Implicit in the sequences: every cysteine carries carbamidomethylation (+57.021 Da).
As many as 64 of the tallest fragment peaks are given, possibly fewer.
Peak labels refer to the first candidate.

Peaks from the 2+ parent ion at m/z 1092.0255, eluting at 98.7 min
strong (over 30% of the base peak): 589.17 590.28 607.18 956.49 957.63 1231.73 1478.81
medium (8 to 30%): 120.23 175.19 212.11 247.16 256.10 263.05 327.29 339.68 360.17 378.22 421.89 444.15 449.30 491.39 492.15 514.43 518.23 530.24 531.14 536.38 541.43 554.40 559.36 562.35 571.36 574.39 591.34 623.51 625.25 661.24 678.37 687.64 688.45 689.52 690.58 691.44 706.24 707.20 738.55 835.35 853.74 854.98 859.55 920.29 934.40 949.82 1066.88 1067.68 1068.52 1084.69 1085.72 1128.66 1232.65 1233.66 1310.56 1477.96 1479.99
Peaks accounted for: y1 +R 175.19; y6 530.24; y9 +AEE 859.55; y10 +P 956.49; y11 +Q 1084.69; y12 +F 1231.73; y14 +FV 1477.96; b2 +DF 263.05; b3 +D 378.22; b5 +GT 536.38; b6 +A 607.18; b7 +V 706.24; b5-H2O 518.23; b6-H2O 589.17; b7-H2O 688.45; b8-H2O 835.35; b9-H2O 934.40; a7 678.37; y4 or b3-H2O 360.17; immonium F 120.23; y10 iso1 957.63; y11 iso1 1085.72; y12 iso1 1232.65
Putative IDs: {"DFDGTAVFVFQPAEEGLGGAR": 0.99}
Modifications: none; Matched intensity: 53%; Bond coverage: 11 of 20; Residues the ladder does not order: D1-F2, G4-T5, F8-V9, A13-E15, G16-A20

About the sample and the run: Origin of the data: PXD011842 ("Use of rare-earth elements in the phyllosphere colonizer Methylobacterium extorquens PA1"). organism=Methylorubrum extorquens PA1. The sample: strain: PA1; material: bacterial cells. Digestion of the proteins employed trypsin. Which instrument and fragmentation? Orbitrap Fusion and HCD. The fragment scans are low resolution (about ±0.5 m/z).